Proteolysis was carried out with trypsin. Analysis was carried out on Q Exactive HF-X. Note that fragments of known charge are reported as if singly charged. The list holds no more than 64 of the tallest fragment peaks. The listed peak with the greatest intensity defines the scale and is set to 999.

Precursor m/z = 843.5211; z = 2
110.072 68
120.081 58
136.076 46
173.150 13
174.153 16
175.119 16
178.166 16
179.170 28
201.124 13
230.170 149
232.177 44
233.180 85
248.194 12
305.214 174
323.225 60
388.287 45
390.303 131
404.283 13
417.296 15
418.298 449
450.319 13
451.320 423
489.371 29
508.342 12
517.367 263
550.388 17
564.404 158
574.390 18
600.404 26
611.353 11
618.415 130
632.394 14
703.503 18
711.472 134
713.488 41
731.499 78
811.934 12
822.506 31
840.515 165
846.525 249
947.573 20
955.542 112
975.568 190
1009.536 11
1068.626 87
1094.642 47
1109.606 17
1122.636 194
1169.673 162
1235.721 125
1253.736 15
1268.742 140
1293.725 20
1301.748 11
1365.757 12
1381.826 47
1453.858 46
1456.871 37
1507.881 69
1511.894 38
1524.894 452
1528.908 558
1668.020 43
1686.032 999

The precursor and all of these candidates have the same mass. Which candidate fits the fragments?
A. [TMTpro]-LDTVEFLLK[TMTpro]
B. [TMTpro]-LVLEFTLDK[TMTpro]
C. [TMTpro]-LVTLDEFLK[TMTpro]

Answer: C

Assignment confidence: 99%
Matched peaks:
| m/z | ion |
|---|---|
| 451.320 | y1+ |
| 564.404 | y2+ |
| 711.472 | y3+ |
| 840.515 | y4+ |
| 955.542 | y5+ |
| 1068.626 | y6+ |
| 1169.673 | y7+ |
| 1268.742 | y8+ |
| 418.298 | b1+ |
| 517.367 | b2+ |
| 618.415 | b3+ |
| 731.499 | b4+ |
| 846.525 | b5+ |
| 975.568 | b6+ |
| 1122.636 | b7+ |
| 1235.721 | b8+ |
| 822.506 | y4-H2O+ |
| 600.404 | b3-H2O+ |
| 713.488 | b4-H2O+ |
| 390.303 | a1+ |
| 489.371 | a2+ |
| 703.503 | a4+ |
| 947.573 | a6+ |
| 1094.642 | a7+ |
| 1686.032 | parent+ |
| 201.124 | VT internal |
| 120.081 | immonium F |
| 305.214 | tag ion |